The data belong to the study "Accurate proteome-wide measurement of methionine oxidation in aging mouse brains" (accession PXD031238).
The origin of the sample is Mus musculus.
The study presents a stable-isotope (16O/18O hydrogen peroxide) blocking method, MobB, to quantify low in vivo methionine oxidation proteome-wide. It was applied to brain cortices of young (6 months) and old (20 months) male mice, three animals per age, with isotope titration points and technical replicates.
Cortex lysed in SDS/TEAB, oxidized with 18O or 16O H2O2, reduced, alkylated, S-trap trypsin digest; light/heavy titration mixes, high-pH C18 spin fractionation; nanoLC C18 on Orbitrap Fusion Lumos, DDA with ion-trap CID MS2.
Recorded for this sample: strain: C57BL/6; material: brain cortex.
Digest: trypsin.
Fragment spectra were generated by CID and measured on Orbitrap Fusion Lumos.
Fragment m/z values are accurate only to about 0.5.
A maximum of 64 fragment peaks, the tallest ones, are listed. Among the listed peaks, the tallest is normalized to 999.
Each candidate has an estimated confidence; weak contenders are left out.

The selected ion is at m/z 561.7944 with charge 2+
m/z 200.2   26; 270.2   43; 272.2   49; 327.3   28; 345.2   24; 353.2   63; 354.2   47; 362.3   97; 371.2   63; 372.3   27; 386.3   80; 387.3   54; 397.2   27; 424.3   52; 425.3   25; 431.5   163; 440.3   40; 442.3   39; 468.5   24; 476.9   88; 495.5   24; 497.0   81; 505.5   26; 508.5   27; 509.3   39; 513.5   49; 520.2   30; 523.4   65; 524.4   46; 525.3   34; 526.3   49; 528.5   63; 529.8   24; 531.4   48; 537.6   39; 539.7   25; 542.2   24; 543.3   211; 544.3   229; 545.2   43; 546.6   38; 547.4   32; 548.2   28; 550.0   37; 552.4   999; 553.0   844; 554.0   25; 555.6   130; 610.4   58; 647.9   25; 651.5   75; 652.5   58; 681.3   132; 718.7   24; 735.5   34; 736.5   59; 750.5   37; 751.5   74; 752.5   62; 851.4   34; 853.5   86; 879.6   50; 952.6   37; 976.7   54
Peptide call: AVVTAATM(ox)QSK (very high, 99%)
Molecular formula: C46H83N13O17S
Cleavages seen: 8 of 10
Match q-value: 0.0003
Annotation:
270.2 → b3+
345.2 → y3-NH3+
353.2 → b4-H2O+
362.3 → y3+
371.2 → b4+
424.3 → b5-H2O+
442.3 → b5+
476.9 → y9++
509.3 → y4+
513.5 → b6+
552.4 → precursor-H2O++
610.4 → y5+
681.3 → y6+
735.5 → y7-NH3+
853.5 → y8+
952.6 → y9+
976.7 → b10+